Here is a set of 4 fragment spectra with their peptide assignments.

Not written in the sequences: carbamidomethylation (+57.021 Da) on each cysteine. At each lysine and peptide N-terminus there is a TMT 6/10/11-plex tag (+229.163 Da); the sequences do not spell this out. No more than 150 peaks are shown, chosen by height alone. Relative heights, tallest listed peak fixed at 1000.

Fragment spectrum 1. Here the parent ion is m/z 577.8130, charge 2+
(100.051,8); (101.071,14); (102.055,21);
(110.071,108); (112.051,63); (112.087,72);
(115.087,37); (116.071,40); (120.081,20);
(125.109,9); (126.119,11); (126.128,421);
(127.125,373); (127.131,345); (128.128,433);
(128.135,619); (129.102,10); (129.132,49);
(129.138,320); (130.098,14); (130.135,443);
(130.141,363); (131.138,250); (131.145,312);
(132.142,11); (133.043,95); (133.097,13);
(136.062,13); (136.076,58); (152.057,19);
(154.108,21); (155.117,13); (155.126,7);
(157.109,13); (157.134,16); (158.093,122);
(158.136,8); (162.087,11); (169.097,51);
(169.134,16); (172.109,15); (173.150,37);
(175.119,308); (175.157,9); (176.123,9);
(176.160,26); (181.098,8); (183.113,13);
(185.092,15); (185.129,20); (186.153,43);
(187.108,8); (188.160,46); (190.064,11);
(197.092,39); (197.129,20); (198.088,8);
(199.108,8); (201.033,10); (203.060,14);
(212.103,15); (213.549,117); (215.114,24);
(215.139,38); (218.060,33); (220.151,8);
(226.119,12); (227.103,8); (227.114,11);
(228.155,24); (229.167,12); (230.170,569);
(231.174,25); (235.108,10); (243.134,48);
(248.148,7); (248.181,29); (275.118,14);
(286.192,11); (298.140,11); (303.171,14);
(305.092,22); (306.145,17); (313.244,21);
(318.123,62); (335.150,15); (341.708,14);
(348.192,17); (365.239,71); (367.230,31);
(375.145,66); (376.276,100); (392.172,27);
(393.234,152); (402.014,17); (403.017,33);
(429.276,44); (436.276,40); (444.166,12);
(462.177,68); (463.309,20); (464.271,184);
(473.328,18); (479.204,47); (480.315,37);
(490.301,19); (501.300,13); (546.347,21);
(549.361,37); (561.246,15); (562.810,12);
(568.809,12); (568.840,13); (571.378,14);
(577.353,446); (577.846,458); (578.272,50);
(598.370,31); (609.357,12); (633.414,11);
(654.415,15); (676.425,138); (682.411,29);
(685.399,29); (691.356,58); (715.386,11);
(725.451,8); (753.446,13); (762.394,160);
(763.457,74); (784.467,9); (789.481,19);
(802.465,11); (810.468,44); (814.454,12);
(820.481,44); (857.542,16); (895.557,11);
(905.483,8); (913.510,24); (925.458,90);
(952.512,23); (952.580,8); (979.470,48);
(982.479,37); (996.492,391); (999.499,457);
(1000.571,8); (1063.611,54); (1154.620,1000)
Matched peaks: 175.119 (y1); 335.150 (y2); 392.172 (y3); 479.204 (y4); 691.356 (y6); 762.394 (y7); 393.234 (b1); 464.271 (b2); 676.425 (b4); 763.457 (b5); 820.481 (b6); 157.109 (y1-H2O); 158.093 (y1-NH3); 318.123 (y2-NH3); 375.145 (y3-NH3); 462.177 (y4-NH3); 561.246 (y5-NH3); 802.465 (b6-H2O); 365.239 (a1); 436.276 (a2); 549.361 (a3); 568.809 (prec-H2O^2); 1154.620 (prec); 305.092 (SGC internal); 112.087 (imm(R-NH3)); 133.043 (imm(C(cam))); 136.076 (imm(Y)); 230.170 (tag ion); 126.119 (reporter ion); 126.128 (reporter ion); 127.125 (reporter ion); 127.131 (reporter ion); 128.128 (reporter ion); 128.135 (reporter ion); 129.132 (reporter ion); 129.138 (reporter ion); 130.135 (reporter ion); 130.141 (reporter ion); 131.138 (reporter ion); 131.145 (reporter ion); 132.142 (reporter ion+i); 176.123 (y1+i); 231.174 (tag ion+i)
First choice: YALVSGCR, 98%
PTMs: only the fixed ones; Share of listed intensity explained: 64%; Bonds covered: 6 of 7; From protein: Protein FAM83F (FAM83F, Q8NEG4); Taxon: Homo sapiens; Order taken from the database: L3-V4

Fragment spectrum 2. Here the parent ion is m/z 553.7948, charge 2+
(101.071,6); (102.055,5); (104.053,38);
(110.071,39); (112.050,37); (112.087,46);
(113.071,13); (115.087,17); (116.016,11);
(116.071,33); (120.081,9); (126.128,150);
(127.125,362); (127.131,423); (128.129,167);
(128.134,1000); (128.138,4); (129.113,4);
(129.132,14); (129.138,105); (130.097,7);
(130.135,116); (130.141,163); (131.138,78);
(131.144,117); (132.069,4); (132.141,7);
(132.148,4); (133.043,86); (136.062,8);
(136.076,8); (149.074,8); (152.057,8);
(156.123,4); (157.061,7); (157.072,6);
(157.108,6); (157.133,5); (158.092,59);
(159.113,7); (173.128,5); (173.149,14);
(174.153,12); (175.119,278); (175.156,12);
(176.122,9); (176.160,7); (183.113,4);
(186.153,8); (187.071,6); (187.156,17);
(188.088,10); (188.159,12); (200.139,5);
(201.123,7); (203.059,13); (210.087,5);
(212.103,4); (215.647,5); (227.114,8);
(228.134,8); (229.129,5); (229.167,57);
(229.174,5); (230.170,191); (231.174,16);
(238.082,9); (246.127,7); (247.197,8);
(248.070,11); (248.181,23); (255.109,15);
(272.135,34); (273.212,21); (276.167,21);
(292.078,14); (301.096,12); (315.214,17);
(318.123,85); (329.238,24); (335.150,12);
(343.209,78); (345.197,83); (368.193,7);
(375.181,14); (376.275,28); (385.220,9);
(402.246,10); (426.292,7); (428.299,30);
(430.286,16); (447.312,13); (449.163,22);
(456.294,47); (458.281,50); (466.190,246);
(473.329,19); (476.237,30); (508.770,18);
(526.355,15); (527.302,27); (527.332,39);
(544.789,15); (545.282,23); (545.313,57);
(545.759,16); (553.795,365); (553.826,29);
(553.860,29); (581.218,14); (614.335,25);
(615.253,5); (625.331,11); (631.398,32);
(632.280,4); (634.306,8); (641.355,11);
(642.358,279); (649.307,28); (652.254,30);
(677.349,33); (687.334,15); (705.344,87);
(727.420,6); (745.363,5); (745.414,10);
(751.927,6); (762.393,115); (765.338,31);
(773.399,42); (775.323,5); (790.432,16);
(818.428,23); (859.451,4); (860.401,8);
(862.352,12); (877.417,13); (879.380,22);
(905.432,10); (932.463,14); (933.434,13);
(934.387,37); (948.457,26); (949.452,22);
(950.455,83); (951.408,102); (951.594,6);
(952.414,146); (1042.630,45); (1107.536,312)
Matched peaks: 175.119 (y1); 402.246 (y3); 649.307 (y5); 762.393 (y6); 345.197 (b1); 458.281 (b2); 545.313 (b3); 705.344 (b4); 818.428 (b5); 932.463 (b6); 157.108 (y1-H2O); 158.092 (y1-NH3); 272.135 (y2-NH3); 385.220 (y3-NH3); 632.280 (y5-NH3); 745.363 (y6-NH3); 527.302 (b3-H2O); 687.334 (b4-H2O); 430.286 (a2); 677.349 (a4); 790.432 (a5); 544.789 (prec-H2O^2); 545.282 (prec-NH3^2); 553.795 (prec^2); 112.087 (imm(R-NH3)); 129.113 (imm(R)); 133.043 (imm(C(cam))); 230.170 (tag ion); 126.128 (reporter ion); 127.125 (reporter ion); 127.131 (reporter ion); 128.129 (reporter ion); 128.134 (reporter ion); 128.138 (reporter ion); 129.132 (reporter ion); 129.138 (reporter ion); 130.135 (reporter ion); 130.141 (reporter ion); 131.138 (reporter ion); 131.144 (reporter ion); 132.141 (reporter ion+i); 132.148 (reporter ion+i); 176.122 (y1+i); 231.174 (tag ion+i)
First choice: DISCLNR, 95%
PTMs: only the fixed ones; Share of listed intensity explained: 61%; Bonds covered: 6 of 6; From protein: Mitochondrial import inner membrane translocase subunit TIM50 (TIMM50, Q3ZCQ8); Taxon: Homo sapiens; Order taken from the database: none

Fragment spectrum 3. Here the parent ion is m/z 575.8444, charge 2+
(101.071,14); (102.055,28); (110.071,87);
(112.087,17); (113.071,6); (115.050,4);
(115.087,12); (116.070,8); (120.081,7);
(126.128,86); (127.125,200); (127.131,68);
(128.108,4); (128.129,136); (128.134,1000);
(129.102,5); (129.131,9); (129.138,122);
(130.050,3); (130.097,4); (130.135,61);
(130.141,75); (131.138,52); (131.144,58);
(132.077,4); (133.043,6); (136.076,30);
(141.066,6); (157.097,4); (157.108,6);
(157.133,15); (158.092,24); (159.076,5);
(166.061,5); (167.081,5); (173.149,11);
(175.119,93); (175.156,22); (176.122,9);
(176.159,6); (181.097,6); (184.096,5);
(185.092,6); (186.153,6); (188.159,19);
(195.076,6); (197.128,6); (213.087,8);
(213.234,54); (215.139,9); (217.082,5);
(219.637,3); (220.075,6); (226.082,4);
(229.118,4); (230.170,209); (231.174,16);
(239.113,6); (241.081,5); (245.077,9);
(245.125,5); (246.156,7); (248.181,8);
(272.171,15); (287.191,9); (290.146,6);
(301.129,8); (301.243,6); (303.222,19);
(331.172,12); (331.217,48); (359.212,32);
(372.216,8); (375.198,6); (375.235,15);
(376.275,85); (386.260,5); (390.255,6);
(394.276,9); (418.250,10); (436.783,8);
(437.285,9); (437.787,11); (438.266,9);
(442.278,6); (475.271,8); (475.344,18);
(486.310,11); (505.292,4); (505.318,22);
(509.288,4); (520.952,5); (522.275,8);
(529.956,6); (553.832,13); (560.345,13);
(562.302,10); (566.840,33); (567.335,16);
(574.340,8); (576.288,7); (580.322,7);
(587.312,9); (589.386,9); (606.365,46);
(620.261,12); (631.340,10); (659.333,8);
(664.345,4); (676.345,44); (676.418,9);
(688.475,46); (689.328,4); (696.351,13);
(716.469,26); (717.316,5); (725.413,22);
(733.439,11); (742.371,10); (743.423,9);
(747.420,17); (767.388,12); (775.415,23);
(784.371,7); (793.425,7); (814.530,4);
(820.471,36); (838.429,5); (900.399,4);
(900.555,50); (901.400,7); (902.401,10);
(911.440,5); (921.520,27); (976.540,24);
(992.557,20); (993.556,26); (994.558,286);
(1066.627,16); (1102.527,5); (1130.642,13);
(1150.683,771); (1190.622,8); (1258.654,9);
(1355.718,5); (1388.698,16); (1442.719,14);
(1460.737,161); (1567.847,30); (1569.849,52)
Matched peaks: 376.275 (y1); 475.344 (y2); 589.386 (y3); 676.418 (y4); 733.439 (y5); 820.471 (y6); 331.217 (b1); 418.250 (b2); 475.271 (b3); 562.302 (b4); 676.345 (b5); 775.415 (b6); 303.222 (a1); 390.255 (a2); 747.420 (a6); 566.840 (prec-H2O^2); 1150.683 (prec); 230.170 (tag ion); 126.128 (reporter ion); 127.125 (reporter ion); 127.131 (reporter ion); 128.129 (reporter ion); 128.134 (reporter ion); 129.131 (reporter ion); 129.138 (reporter ion); 130.135 (reporter ion); 130.141 (reporter ion); 131.138 (reporter ion); 131.144 (reporter ion); 231.174 (tag ion+i)
First choice: TSGSNVK, 90%
PTMs: only the fixed ones; Share of listed intensity explained: 62%; Bonds covered: 6 of 6; From protein: ATP synthase F(1) complex subunit epsilon, mitochondrial (ATP5F1E, P56381); Taxon: Homo sapiens; Order taken from the database: none

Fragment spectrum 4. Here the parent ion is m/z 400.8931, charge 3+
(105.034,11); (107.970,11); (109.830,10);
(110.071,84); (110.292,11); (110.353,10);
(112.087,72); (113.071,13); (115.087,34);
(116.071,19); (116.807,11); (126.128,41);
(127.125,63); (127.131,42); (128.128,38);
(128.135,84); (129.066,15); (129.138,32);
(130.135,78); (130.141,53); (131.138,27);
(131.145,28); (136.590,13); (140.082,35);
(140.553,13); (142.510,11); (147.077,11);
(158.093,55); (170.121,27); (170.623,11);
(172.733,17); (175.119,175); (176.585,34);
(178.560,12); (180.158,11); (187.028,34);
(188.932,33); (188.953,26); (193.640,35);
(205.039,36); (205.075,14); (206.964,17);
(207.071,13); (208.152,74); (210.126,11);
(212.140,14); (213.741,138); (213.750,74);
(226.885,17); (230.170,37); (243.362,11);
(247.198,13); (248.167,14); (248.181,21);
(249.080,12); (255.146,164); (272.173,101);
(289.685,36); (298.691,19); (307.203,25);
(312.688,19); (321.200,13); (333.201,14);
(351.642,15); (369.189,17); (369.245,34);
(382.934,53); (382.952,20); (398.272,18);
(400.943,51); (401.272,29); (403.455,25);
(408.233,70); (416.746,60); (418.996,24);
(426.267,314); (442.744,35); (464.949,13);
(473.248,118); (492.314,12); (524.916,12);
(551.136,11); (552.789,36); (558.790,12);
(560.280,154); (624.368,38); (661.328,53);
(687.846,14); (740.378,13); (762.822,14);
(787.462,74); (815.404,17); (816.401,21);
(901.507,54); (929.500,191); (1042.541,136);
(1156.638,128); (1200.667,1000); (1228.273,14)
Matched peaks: 175.119 (y1); 272.173 (y2); 136.590 (y2^2); 473.248 (y4); 560.280 (y5); 661.328 (y6); 815.404 (y8); 193.640 (b1^2); 321.200 (b4^2); 408.233 (b6^2); 929.500 (b7); 158.093 (y1-NH3); 255.146 (y2-NH3); 369.189 (y3-NH3); 426.267 (b2-NH3); 624.368 (b4-NH3); 312.688 (b4-NH3^2); 901.507 (a7); 1200.667 (prec); 112.087 (imm(R-NH3)); 230.170 (tag ion); 126.128 (reporter ion); 127.125 (reporter ion); 127.131 (reporter ion); 128.128 (reporter ion); 128.135 (reporter ion); 129.138 (reporter ion); 130.135 (reporter ion); 130.141 (reporter ion); 131.138 (reporter ion); 131.145 (reporter ion)
First choice: RGPTSSNPR, 99%
PTMs: only the fixed ones; Share of listed intensity explained: 62%; Bonds covered: 7 of 8; From protein: DNA mismatch repair protein Mlh1 (MLH1, P40692); Taxon: Homo sapiens; Order taken from the database: G2-P3

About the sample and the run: Taxon: Homo sapiens. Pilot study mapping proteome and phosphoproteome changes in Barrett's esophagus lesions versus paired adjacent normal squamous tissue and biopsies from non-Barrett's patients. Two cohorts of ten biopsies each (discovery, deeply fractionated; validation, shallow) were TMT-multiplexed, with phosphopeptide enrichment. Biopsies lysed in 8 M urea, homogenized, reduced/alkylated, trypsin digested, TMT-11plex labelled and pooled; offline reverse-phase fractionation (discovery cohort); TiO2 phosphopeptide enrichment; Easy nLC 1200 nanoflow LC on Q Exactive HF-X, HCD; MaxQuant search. The enzyme used for digestion was trypsin. The instrument was Q Exactive HF-X. Fragments with a clear isotope pattern were recalculated as singly charged ions.